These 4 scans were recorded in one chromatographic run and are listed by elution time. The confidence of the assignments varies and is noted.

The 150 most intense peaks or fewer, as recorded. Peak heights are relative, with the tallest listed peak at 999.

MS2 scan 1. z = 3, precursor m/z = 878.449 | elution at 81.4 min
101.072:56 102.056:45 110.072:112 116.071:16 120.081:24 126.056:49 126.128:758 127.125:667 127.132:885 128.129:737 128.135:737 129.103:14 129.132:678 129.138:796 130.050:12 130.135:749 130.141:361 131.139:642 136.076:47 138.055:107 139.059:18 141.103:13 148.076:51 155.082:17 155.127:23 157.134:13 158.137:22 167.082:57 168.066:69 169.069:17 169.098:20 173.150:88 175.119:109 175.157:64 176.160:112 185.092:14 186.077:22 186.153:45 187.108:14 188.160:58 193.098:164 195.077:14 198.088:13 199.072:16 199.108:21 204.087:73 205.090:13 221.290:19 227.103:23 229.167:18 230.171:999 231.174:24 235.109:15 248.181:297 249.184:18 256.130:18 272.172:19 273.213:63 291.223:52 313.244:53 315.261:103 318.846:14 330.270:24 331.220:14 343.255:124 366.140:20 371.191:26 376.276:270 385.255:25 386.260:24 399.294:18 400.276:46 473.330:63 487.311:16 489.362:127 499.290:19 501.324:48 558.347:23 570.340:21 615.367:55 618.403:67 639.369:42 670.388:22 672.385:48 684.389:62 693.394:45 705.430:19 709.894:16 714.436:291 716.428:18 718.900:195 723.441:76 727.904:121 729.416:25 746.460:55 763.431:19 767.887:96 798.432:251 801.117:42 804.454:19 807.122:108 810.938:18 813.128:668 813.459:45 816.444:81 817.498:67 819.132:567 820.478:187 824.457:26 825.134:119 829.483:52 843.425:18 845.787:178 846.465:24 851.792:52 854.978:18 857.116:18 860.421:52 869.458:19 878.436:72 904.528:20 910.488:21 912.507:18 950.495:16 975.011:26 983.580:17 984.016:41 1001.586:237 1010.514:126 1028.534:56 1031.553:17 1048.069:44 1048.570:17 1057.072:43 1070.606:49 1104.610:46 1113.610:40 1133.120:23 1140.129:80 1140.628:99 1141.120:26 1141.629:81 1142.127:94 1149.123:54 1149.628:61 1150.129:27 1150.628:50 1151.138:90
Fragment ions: 230.171 -> tag ion; 127.132 -> tag reporter; 129.138 -> tag reporter; 126.128 -> tag reporter; 130.135 -> tag reporter; 128.135 -> tag reporter; 128.129 -> tag reporter; 129.132 -> tag reporter; 127.125 -> tag reporter; 131.139 -> tag reporter; 130.141 -> tag reporter; 714.436 -> y9-H3PO4^2+; 376.276 -> y1; 798.432 -> b8-H3PO4; 1001.586 -> y7; 820.478 -> y11-H3PO4^2+; 845.787 -> prec-H3PO4^3+; 489.362 -> y2; 1010.514 -> b10-H3PO4; 343.255 -> b1; 315.261 -> a1; 767.887 -> b12-H3PO4^2+; 618.403 -> y3; 817.498 -> y5; 473.330 -> a3; 684.389 -> b11-H3PO4^2+; 101.072 -> Imm-Q; 746.460 -> y4; 615.367 -> b5; 1070.606 -> y8-H3PO4; 501.324 -> b3; 672.385 -> b6; 400.276 -> b2; 102.056 -> Imm-E; 371.191 -> int QEL; 729.416 -> b7; 231.174 -> tag ion isotope; 558.347 -> b4; 904.528 -> y6; 869.458 -> y11^2+; 763.431 -> y9^2+; 256.130 -> int PSA; 983.580 -> y7-H2O
Hits: {"(tmt)-LGTGGGGS(ph)PDK(tmt)S(ph)PSAQELK(tmt)": "99%"}
Elemental formula: C98[13C]12H186N25[15N]3O41P2
Explained intensity: 65%
Taxon: Mus musculus

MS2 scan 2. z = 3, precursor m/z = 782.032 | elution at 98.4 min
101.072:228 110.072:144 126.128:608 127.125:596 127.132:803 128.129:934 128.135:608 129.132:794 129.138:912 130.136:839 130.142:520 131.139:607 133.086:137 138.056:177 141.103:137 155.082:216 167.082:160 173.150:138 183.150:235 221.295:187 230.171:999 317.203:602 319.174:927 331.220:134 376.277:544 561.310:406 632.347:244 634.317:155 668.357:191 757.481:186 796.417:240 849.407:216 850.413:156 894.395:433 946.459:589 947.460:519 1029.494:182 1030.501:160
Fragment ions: 230.171 -> tag ion; 128.129 -> tag reporter; 319.174 -> y3; 129.138 -> tag reporter; 130.136 -> tag reporter; 127.132 -> tag reporter; 129.132 -> tag reporter; 126.128 -> tag reporter; 128.135 -> tag reporter; 131.139 -> tag reporter; 317.203 -> b1; 127.125 -> tag reporter; 946.459 -> y9; 130.142 -> tag reporter; 947.460 -> y9 isotope; 894.395 -> b8; 796.417 -> b8-H3PO4; 101.072 -> Imm-Q; 155.082 -> int GP; 849.407 -> y8; 668.357 -> b6-H3PO4; 1029.494 -> y10-H3PO4; 1030.501 -> y10-H3PO4 isotope; 850.413 -> y8 isotope; 634.317 -> y6
Hits: {"(tmt)-SPS(ph)GGAAGPLLT(ph)PSQSLDGSR": "85%", "(tmt)-S(ph)PSGGAAGPLLT(ph)PSQSLDGSR": "5%"}
These differ only in where the modification sits.
Elemental formula: C89[13C]4H157N26[15N]O39P2
Explained intensity: 82%
Taxon: Mus musculus

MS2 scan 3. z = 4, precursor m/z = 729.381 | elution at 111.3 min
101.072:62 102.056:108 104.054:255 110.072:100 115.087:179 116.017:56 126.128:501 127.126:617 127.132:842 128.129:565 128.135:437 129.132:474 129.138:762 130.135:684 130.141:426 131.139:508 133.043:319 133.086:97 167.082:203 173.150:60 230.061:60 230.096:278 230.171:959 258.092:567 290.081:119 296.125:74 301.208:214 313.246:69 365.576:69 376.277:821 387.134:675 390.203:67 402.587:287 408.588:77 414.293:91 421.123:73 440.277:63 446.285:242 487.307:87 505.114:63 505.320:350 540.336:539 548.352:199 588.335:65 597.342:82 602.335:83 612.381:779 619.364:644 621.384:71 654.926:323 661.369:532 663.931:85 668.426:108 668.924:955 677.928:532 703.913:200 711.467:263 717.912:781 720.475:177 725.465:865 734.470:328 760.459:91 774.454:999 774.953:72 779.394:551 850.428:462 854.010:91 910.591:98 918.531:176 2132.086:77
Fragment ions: 774.454 -> b10^2+; 230.171 -> tag ion; 668.924 -> b9-H3PO4^2+; 725.465 -> b10-H3PO4^2+; 127.132 -> tag reporter; 376.277 -> y1; 717.912 -> b9^2+; 612.381 -> b8-H3PO4^2+; 129.138 -> tag reporter; 130.135 -> tag reporter; 387.134 -> int PC(cam)E; 619.364 -> y3; 127.126 -> tag reporter; 258.092 -> int PC(cam); 128.129 -> tag reporter; 779.394 -> y4; 540.336 -> b4-H3PO4; 661.369 -> b8^2+; 131.139 -> tag reporter; 126.128 -> tag reporter; 129.132 -> tag reporter; 850.428 -> y5; 128.135 -> tag reporter; 130.141 -> tag reporter; 505.320 -> y2; 133.043 -> Imm-C(cam); 230.096 -> int PC(cam)-CO; 104.054 -> Imm-M; 301.208 -> b1; 548.352 -> b7-H3PO4^2+; 918.531 -> b13-H3PO4^2+; 290.081 -> int C(cam)E; 102.056 -> Imm-E; 910.591 -> int PTK(tmt)QLL; 414.293 -> b2; 854.010 -> b12-H3PO4^2+; 487.307 -> y2-H2O; 602.335 -> y3-NH3; 597.342 -> b7^2+; 421.123 -> int C(cam)EM; 774.953 -> b10^2+ isotope; 390.203 -> y4^2+; 588.335 -> b7-H2O^2+; 101.072 -> Imm-Q
Hits: {"(tmt)-ALGS(ph)PTK(tmt)QLLPC(cam)EMAC(cam)NEK(tmt)": "98%"}
Elemental formula: C113[13C]12H212N28[15N]3O39PS3
Explained intensity: 83%
Taxon: Mus musculus

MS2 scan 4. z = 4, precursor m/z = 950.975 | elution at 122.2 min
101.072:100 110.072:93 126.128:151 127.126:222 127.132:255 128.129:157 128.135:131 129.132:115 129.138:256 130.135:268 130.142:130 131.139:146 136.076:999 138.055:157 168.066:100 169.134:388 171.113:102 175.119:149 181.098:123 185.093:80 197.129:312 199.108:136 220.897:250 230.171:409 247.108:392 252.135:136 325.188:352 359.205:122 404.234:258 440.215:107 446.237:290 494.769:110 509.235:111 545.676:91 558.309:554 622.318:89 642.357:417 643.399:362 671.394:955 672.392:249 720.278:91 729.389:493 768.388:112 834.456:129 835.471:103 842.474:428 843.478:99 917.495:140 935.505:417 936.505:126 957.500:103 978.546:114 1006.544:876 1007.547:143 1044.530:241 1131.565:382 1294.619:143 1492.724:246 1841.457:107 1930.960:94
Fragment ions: 136.076 -> Imm-Y; 671.394 -> b5; 1006.544 -> b8; 558.309 -> b4; 729.389 -> y7; 842.474 -> y8; 642.357 -> y6; 935.505 -> b7; 230.171 -> tag ion; 169.134 -> int PV-CO; 1131.565 -> y11; 643.399 -> a5; 325.188 -> int PVQ; 197.129 -> int PV; 446.237 -> y4; 130.135 -> tag reporter; 404.234 -> b2; 129.138 -> tag reporter; 127.132 -> tag reporter; 672.392 -> b5 isotope; 1492.724 -> y14; 1044.530 -> y10; 127.126 -> tag reporter; 128.129 -> tag reporter; 126.128 -> tag reporter; 175.119 -> y1; 131.139 -> tag reporter; 1007.547 -> b8 isotope; 1294.619 -> y12; 917.495 -> b7-H2O; 199.108 -> int PT; 128.135 -> tag reporter; 130.142 -> tag reporter; 834.456 -> b6; 936.505 -> b7 isotope; 181.098 -> int PT-H2O; 359.205 -> y3; 129.132 -> tag reporter; 978.546 -> a8; 440.215 -> int PVQD; 957.500 -> y9; 171.113 -> int GL; 101.072 -> Imm-Q; 843.478 -> y8 isotope; 185.093 -> int SP
Hits: {"(tmt)-SSPGLYTAPVQDSLQPTAVS(ph)PTYSSDISPVSPSR": "55%", "(tmt)-SSPGLYTAPVQDS(ph)LQPTAVSPTYSSDISPVSPSR": "30%", "(tmt)-SSPGLYTAPVQDSLQPT(ph)AVSPTYSSDISPVSPSR": "10%"}
These differ only in where the modification sits.
Taxon: Mus musculus

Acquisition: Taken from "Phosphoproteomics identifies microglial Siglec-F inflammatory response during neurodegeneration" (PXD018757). Sample: Mus musculus. The sample: method: TMT labelled, phosphopeptide enrichment, LC-MS/MS. The peptides result from digestion with trypsin. Fragmentation | HCD.